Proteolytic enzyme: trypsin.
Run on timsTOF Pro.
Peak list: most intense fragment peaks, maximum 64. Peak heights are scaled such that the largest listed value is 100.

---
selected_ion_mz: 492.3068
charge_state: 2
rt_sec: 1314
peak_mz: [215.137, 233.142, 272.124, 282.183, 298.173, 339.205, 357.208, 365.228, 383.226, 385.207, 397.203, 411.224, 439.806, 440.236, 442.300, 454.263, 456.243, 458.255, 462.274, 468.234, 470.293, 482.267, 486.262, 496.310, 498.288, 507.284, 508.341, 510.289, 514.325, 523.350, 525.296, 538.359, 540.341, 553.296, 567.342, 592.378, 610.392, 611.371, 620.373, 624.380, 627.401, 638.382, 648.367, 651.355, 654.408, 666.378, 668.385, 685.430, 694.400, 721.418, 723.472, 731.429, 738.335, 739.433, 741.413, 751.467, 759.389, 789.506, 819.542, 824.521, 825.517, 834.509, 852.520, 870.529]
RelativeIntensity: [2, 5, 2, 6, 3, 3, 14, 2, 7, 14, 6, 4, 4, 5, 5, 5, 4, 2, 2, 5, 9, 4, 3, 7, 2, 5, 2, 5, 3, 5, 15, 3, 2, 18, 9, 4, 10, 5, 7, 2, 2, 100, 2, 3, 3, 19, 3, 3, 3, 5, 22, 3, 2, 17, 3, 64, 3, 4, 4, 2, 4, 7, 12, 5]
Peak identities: y5 at 514.325; y6 at 627.401; y8 at 870.529; b3 at 357.208; b4 at 470.293; b5 at 567.342; b6 at 638.382; b7 at 751.467; b8 at 852.520; y2-H2O at 215.137; y5-H2O at 496.310; b3-H2O at 339.205; b6-H2O at 620.373; b8-H2O at 834.509; a4 at 442.300; a7 at 723.472; a8 at 824.521; internal PAIT at 383.226; internal DLPA at 397.203; internal KDLP at 454.263
Match: LKDLPAITL
Probability: 99%
Mods: none; Chemical formula: C46H82N10O13; Monoisotopic mass: 982.6063 Da; Mass error: -7.3 ppm; Backbone bonds with an ion: 7 of 8; Observed mass: 982.599 Da; Order not shown by the fragments: K2-D3